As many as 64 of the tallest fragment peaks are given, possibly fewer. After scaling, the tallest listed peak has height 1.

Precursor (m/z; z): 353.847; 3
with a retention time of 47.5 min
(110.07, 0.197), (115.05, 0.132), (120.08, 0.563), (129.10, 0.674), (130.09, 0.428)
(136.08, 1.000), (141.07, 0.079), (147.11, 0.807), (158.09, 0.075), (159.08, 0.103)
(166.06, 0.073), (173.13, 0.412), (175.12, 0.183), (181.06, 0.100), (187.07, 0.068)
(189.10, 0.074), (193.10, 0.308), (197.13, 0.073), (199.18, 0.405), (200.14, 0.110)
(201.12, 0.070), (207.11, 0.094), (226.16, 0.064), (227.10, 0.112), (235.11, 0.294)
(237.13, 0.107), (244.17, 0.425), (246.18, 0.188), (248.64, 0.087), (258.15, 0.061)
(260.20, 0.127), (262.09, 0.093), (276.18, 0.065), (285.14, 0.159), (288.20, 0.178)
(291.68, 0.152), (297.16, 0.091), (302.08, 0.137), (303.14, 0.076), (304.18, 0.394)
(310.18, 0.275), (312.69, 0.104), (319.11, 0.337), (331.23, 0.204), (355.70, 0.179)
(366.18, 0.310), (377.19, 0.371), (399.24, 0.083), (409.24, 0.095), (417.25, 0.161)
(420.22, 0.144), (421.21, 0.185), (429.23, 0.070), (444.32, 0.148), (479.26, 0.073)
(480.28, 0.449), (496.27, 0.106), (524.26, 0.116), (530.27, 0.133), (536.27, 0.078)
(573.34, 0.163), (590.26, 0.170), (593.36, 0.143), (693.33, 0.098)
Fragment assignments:
147.11 y1
310.18 y2
536.27 y4
420.22 y6(2+)
377.19 b3
189.10 b3(2+)
524.26 b4
129.10 y1-18
130.09 y1-17
421.21 y3-18
193.10 a2
496.27 a4
530.27 internal RFPE
120.08 immonium F
136.08 immonium Y
Assignment: GYRFPEYK (prob. 99%)
Molecular formula: C51H70N12O13
Intensity explained: 40%
Cleavages seen: 5 of 7
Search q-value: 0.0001

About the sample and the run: Enzyme used for proteolysis: trypsin. MS2 spectra: HCD, acquired on Orbitrap Exploris 480.